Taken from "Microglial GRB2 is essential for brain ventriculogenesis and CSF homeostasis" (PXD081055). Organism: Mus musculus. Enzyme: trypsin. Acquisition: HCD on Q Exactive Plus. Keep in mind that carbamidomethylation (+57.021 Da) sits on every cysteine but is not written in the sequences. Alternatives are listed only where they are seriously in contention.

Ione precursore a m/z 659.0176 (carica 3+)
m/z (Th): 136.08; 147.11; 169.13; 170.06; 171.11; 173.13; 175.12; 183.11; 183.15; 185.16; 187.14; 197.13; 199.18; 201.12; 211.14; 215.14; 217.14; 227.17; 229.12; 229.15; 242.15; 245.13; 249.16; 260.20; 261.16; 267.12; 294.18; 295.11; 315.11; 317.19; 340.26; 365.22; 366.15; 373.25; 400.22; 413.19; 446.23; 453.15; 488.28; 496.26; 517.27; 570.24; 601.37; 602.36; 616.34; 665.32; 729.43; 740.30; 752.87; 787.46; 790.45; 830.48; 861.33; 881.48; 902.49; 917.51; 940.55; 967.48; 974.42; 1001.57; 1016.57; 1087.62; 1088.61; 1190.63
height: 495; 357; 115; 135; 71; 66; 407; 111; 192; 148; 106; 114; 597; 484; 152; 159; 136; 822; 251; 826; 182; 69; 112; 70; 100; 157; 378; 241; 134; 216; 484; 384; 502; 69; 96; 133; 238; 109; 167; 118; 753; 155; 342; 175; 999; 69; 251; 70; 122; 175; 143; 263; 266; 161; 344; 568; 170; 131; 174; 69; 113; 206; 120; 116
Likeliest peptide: IILMPGCSSVSTLVAEAAR
Probability: 0.99
Not ruled out: n/a
Modified residues: only the fixed ones
Formula: C84H147N23O27S2
Calculated mass: 1974.0278 Da
Mass error: +1.6 ppm
Bonds covered: 13 of 18
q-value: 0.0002
Organism: Mus musculus
Neutral mass: 1974.031 Da
Stretches of unproven order: P5-C7
Ions assigned: 171.11 int(VA) | 175.12 y1 | 187.14 int(TL-CO) | 197.13 int(TL-H2O) | 199.18 a2 | 215.14 int(TL) | 217.14 int(LM-CO) | 227.17 b2 | 245.13 int(LM) | 315.11 int(PGC) | 317.19 y3 | 340.26 b3 | 365.22 y7 2+ | 446.23 y4 | 517.27 y5 | 616.34 y6 | 729.43 y7 | 752.87 y15 2+ | 830.48 y8 | 917.51 y9 | 1016.57 y10 | 1190.63 y12